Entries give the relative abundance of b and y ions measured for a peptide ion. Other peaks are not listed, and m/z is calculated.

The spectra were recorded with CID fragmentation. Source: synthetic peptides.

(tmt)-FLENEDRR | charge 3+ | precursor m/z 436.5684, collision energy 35
166.114 90 y_2++
175.119 31 y_1+
223.627 50 y_3++
288.148 4 y_4++
331.220 10 y_2+
345.170 100 y_5++
377.239 17 b_1+
409.691 8 y_6++
466.233 4 y_7++
490.323 31 b_2+
567.293 46 b_7++
575.290 52 y_4+
619.365 60 b_3+
733.408 8 b_4+
862.451 19 b_5+
977.478 44 b_6+

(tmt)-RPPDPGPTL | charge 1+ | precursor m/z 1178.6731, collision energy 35
386.271 7 b_1+
695.404 100 b_4+
696.356 5 y_7+
793.409 6 y_8+

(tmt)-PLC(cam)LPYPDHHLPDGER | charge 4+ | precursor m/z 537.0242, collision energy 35
287.135 3 y_5++
361.183 2 y_3+
391.520 2 y_10+++
440.307 5 b_2+
478.225 33 y_12+++
480.736 4 y_8++
515.920 5 y_13+++
524.945 4 b_11+++
573.263 5 y_5+
586.776 25 y_10++
600.338 20 b_3+
668.307 6 y_11++
686.347 1 y_6+
713.422 17 b_4+
716.834 100 y_12++
730.371 4 b_10++
773.376 5 y_13++
786.913 4 b_11++

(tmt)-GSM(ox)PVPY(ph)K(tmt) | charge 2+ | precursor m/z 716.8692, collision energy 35
287.192 7 b_1+
374.224 24 b_2+
376.276 44 y_1+
456.743 29 y_5++
521.259 63 b_3+
573.777 1 y_7++
618.312 13 b_4+
619.305 14 y_2+
814.433 3 b_6+
815.427 7 y_4+
912.479 100 y_5+
1057.463 4 b_7+
1059.515 5 y_6+
1146.547 5 y_7+

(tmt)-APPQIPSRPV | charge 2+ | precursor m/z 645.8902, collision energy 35
215.139 2 y_2+
301.207 30 b_1+
398.260 2 b_2+
447.264 6 y_8++
495.790 67 y_9++
538.824 41 b_8++
555.325 24 y_5+
587.351 3 b_9++
623.371 9 b_4+
668.409 7 y_6+
736.456 21 b_5+
796.468 4 y_7+
893.520 11 y_8+
920.540 1 b_7+
990.573 100 y_9+

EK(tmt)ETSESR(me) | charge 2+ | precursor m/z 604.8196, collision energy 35
189.135 10 y_1+
246.624 7 y_4++
276.167 71 y_2+
359.203 6 b_4++
402.719 1 b_5++
405.209 4 y_3+
467.240 6 b_6++
487.308 24 b_2+
492.241 21 y_4+
540.298 99 y_7++
593.289 42 y_5+
616.350 13 b_3+
717.398 8 b_4+
722.332 10 y_6+
804.430 17 b_5+
933.473 100 b_6+
1020.505 13 b_7+

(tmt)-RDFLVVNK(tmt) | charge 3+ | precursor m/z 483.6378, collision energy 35
188.642 3 y_1++
193.639 5 b_1++
245.663 1 y_2++
251.153 37 b_2++
295.197 3 y_3++
324.687 11 b_3++
344.731 3 y_4++
376.276 81 y_1+
381.229 38 b_4++
386.271 10 b_1+
401.273 30 y_5++
430.763 100 b_5++
474.808 47 y_6++
490.319 53 y_2+
501.298 5 b_2+
532.321 3 y_7++
537.319 23 b_7++
589.387 57 y_3+
648.367 27 b_3+
688.456 13 y_4+
761.451 8 b_4+
801.540 6 y_5+
860.519 14 b_5+
948.608 8 y_6+
959.588 5 b_6+

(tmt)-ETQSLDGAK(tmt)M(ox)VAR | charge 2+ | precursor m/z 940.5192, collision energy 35
359.213 4 b_1+
460.260 3 b_2+
489.292 2 y_7++
588.319 4 b_3+
646.863 2 y_10++
675.351 5 b_4+
694.893 2 b_9++
761.416 8 y_12++
788.435 5 b_5+
817.945 1 b_11++
849.518 2 y_5+
853.463 9 b_12++
903.462 100 b_6+
960.484 3 b_7+
977.576 43 y_7+
1031.521 2 b_8+
1092.603 3 y_8+
1205.687 1 y_9+
1292.719 3 y_10+
1388.779 2 b_9+
1521.826 2 y_12+
1705.919 2 b_12+

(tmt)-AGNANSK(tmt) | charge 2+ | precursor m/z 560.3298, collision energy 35
301.207 13 b_1+
358.229 6 b_2+
376.276 22 y_1+
410.230 1 y_6++
463.308 32 y_2+
472.272 22 b_3+
543.309 100 b_4+
577.351 16 y_3+
648.388 15 y_4+
657.352 13 b_5+
744.384 8 b_6+
762.431 14 y_5+
819.452 25 y_6+

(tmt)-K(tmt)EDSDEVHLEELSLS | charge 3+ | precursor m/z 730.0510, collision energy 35
416.252 9 b_3++
517.282 17 b_5++
548.293 100 y_5+
581.803 61 b_6++
631.337 26 b_7++
677.335 13 y_6+
679.328 9 y_12++
699.867 52 b_8++
756.409 39 b_9++
820.930 43 b_10++
885.452 43 b_11++
918.530 9 b_4+
927.478 4 y_8+
941.994 30 b_12++
985.510 13 b_13++
1033.557 4 b_5+

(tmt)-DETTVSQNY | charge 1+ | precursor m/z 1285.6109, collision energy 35
474.240 17 b_2+
575.287 21 b_3+
676.335 55 b_4+
775.404 100 b_5+
862.436 42 b_6+
941.421 1 y_8+
990.494 55 b_7+
1104.537 79 b_8+

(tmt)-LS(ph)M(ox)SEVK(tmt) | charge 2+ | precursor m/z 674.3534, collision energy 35
343.254 46 b_1+
376.276 100 y_1+
475.344 89 y_2+
503.230 4 y_6++
510.253 36 b_2+
604.387 35 y_3+
657.288 20 b_3+
691.419 49 y_4+
744.320 13 b_4+
838.454 100 y_5+
873.363 29 b_5+
972.431 58 b_6+
1005.453 20 y_6+